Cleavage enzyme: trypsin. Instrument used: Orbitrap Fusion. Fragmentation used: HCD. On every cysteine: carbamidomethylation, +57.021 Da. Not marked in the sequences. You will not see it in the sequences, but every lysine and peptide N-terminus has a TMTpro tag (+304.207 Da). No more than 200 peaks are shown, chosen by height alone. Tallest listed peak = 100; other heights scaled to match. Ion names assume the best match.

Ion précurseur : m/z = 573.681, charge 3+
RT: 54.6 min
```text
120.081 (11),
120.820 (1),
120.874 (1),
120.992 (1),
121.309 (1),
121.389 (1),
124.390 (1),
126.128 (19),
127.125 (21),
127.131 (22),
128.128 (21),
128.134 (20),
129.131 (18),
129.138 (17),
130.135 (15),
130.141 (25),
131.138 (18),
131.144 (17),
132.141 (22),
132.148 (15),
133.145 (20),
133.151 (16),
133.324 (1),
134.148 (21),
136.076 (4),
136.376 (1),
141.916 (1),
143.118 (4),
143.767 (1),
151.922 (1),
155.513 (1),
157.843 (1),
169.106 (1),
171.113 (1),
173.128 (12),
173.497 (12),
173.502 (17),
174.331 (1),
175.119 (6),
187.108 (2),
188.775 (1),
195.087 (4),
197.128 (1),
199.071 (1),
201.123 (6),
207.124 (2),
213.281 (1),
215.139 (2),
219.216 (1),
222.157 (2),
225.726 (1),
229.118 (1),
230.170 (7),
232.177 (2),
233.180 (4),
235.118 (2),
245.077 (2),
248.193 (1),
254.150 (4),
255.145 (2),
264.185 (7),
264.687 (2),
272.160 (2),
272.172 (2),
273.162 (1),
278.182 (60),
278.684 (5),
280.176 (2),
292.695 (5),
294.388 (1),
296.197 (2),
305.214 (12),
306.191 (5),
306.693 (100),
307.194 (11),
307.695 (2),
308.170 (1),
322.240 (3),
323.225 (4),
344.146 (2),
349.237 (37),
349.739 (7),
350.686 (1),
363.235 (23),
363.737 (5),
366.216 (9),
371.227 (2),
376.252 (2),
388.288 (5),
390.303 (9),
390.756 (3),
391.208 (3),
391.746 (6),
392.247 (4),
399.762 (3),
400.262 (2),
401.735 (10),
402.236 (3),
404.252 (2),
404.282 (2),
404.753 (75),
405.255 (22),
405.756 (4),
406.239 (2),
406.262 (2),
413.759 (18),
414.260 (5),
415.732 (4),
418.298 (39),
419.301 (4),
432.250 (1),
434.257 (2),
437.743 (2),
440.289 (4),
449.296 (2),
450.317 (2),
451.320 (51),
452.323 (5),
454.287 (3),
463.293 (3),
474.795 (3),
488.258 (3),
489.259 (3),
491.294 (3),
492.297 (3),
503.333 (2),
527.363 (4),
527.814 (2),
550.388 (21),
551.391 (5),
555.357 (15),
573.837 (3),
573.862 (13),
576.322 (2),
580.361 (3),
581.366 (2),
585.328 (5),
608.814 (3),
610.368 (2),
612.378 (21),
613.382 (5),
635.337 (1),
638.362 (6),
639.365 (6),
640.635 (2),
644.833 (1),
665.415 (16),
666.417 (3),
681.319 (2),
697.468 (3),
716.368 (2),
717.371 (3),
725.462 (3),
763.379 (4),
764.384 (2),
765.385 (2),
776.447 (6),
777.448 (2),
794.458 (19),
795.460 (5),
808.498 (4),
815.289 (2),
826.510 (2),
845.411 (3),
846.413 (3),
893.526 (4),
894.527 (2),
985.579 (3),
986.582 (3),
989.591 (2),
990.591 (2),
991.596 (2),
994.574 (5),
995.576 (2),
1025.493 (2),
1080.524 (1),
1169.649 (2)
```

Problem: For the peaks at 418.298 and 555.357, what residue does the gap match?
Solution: The spacing of 137.059 matches histidine (H), whose residue mass is 137.059.

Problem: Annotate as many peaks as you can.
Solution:
y(1): 451.320
y(2): 550.388
y(3): 665.415
y(4): 794.458
y(5): 893.526
y(6): 994.574
b(1): 418.298
b(2): 555.357
b(2)(2+): 278.182
b(3): 612.378
b(3)(2+): 306.693
b(4): 725.462
b(4)(2+): 363.235
b(5): 826.510
b(5)(2+): 413.759
b(6)(2+): 463.293
b(7)(2+): 527.814
b(8): 1169.649
b(8)(2+): 585.328
y(4)-18: 776.447
b(5)-18: 808.498
b(5)-18(2+): 404.753
b(6)-18(2+): 454.287
b(8)-18(2+): 576.322
a(1): 390.303
a(2): 527.363
a(4): 697.468
internal-GI-28: 143.118
internal-GI: 171.113
internal-TV-28: 173.128
internal-HG: 195.087
internal-IT-18: 197.128
internal-TV: 201.123
internal-IT: 215.139
internal-VE: 229.118
internal-ED: 245.077
internal-GIT-18: 254.150
internal-GIT: 272.160
internal-HGI: 308.170
internal-VED: 344.146
internal-GITV: 371.227
tag ion: 305.214
reporter ion: 126.128
reporter ion: 127.125
reporter ion: 127.131
reporter ion: 128.128
reporter ion: 128.134
reporter ion: 129.131
reporter ion: 129.138
reporter ion: 130.135
reporter ion: 130.141
reporter ion: 131.138
reporter ion: 131.144
reporter ion: 132.141
reporter ion: 132.148
reporter ion: 133.145
reporter ion: 133.151
reporter ion: 134.148
b(2)(2+) iso1: 278.684
b(3)(2+) iso1: 307.194
b(3)(2+) iso2: 307.695
b(4)(2+) iso1: 363.737
b(5)-18(2+) iso1: 405.255
b(5)-18(2+) iso2: 405.756
b(5)(2+) iso1: 414.260
b(1) iso1: 419.301
y(1) iso1: 452.323
y(2) iso1: 551.391
b(3) iso1: 613.382
y(3) iso1: 666.417
y(4)-18 iso1: 777.448
y(4) iso1: 795.460
y(5) iso1: 894.527
y(6) iso1: 995.576

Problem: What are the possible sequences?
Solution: IHGITVEDVK - 99%

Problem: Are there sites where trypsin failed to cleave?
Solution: No missed sites.

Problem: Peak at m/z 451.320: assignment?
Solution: The peak at m/z 451.320 belongs to y(1), i.e. the last residue (K), charge 1+.

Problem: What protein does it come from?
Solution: Complement C8 alpha chain (C8a, D3ZWD6), residues 364 to 373.

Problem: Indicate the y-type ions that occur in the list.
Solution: y1, y2, y3, y4, y5 and y6.